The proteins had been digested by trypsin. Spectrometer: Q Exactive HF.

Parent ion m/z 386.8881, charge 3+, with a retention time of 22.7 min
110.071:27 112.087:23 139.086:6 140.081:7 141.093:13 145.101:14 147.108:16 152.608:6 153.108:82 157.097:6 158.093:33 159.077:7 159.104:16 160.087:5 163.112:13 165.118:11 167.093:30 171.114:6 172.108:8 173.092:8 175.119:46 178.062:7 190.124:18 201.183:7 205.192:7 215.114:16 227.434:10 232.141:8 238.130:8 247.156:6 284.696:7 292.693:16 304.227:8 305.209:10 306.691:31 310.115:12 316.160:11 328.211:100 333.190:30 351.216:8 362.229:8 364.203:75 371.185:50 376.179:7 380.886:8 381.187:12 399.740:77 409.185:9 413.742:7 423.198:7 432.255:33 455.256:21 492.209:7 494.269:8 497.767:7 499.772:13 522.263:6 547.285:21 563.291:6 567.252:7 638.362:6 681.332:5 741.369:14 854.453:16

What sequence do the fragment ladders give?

For precursor m/z 386.8881 and charge 3+: neutral mass 1157.642 Da.

y series, reading in from the C-terminus, initial value water plus a proton (19.018):
y1 175.119: +156.101 = R
y2 232.141: +57.022 = G
y3 333.190: +101.049 = T
y4 432.255: +99.065 = V
y5 547.285: +115.030 = D
y6 741.369: +194.084 = H(+57.02)
Intact peptide (MH+) less the final y ion: 417.28 = L/I with the terminal +304.21

The matched peptide is (+304.21)-IH(+57.02)DVTGR, calculated mass 1157.646 Da. The ladders do not distinguish L from I.

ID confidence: 90%
Peak identities: 110.07 -> imm. H, 112.09 -> imm. R-NH3, 158.09 -> y1-NH3, 175.12 -> y1, 215.11 -> y2-NH3, 232.14 -> y2, 306.69 -> b2²⁺, 316.16 -> y3-NH3, 333.19 -> y3, 364.20 -> b3²⁺, 371.19 -> y6²⁺, 380.89 -> prec-H2O³⁺, 409.19 -> internal-H(+57.02)DV, 413.74 -> b4²⁺, 432.26 -> y4, 455.26 -> b5-H2O²⁺, 547.29 -> y5, 741.37 -> y6